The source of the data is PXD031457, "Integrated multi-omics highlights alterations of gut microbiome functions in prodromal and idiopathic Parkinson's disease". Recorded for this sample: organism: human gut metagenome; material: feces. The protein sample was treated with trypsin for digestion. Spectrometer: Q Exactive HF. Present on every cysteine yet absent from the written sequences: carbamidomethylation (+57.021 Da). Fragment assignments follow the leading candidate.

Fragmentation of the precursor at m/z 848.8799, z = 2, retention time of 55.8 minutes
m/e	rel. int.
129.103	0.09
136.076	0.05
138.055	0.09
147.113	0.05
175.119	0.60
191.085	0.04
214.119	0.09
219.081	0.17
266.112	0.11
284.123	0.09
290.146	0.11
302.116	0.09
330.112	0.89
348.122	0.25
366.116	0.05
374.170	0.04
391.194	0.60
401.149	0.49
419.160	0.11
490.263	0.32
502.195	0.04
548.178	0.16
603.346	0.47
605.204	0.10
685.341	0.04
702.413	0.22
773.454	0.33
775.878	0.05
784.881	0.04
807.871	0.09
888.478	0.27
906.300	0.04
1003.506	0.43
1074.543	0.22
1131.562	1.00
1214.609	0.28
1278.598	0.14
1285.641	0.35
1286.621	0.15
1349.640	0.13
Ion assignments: 175.119 = y1, 191.085 = internal AM[Oxidation]-CO, 219.081 = internal AM[Oxidation], 284.123 = b3-CH4SO, 290.146 = y2, 330.112 = b3-H2O, 348.122 = b3, 366.116 = internal M[Oxidation]AM[Oxidation], 374.170 = y3-NH3, 391.194 = y3, 401.149 = b4-H2O, 419.160 = b4, 490.263 = y4, 502.195 = b5-CH4SO, 603.346 = y5, 605.204 = b6-H2O, 702.413 = y6, 773.454 = y7, 888.478 = y8, 906.300 = b9-H2O, 1003.506 = y9, 1074.543 = y10, 1131.562 = y11, 1214.609 = y12-CH4SO, 1278.598 = y12, 1285.641 = y13-CH4SO, 1349.640 = y13
Match: EAM[Oxidation]AM[Oxidation]GADDAVLVTDR
Chance of being right: 99%
Elemental formula: C67H113N19O28S2
Explained intensity: 88%
Measured neutral mass: 1695.745 Da